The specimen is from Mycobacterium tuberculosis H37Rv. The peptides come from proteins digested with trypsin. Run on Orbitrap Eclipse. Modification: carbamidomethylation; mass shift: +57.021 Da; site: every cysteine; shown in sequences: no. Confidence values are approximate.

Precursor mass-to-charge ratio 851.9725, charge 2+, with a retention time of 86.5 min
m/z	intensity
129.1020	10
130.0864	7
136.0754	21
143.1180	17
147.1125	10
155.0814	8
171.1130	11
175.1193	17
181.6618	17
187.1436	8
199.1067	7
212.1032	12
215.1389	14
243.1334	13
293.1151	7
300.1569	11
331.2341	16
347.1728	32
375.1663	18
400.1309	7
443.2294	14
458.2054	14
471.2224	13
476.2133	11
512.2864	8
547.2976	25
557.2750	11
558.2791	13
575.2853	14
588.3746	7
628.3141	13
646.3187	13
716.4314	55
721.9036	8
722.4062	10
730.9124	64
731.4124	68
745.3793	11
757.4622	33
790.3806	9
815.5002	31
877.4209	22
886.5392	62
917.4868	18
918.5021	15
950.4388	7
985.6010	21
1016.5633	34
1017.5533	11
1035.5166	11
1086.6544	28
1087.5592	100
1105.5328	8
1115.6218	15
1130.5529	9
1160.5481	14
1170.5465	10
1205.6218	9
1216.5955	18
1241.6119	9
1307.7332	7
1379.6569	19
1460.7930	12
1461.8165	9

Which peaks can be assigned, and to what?
y(1)-H2O (129.1020), y(1)-NH3 (130.0864), Imm-Y (136.0754), y(1) (147.1125), PGG internal (212.1032), a(2) (215.1389), b(2) (243.1334), y(3) (331.2341), PGGY internal (375.1663), PGGYT internal (476.2133), PGGYTV internal (575.2853), y(6) (588.3746), y(8) (716.4314), y(16)-H2O++ (721.9036), y(16)-NH3++ (722.4062), y(16)++ (730.9124), y(16)++ isotope (731.4124), y(9) (815.5002), y(10) (886.5392), y(11) (985.6010), y(12) (1086.6544), y(16) (1460.7930)

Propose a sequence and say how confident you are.
  IEPGGYTVAVGASAVALK, probability 99%
Likely co-fragmented peptide: AVECQVVCPPFVAVK [z=2] - b(2) (171.1130), b(3) (300.1569), y(7) (757.4622), y(8) (917.4868), y(9) (1016.5633)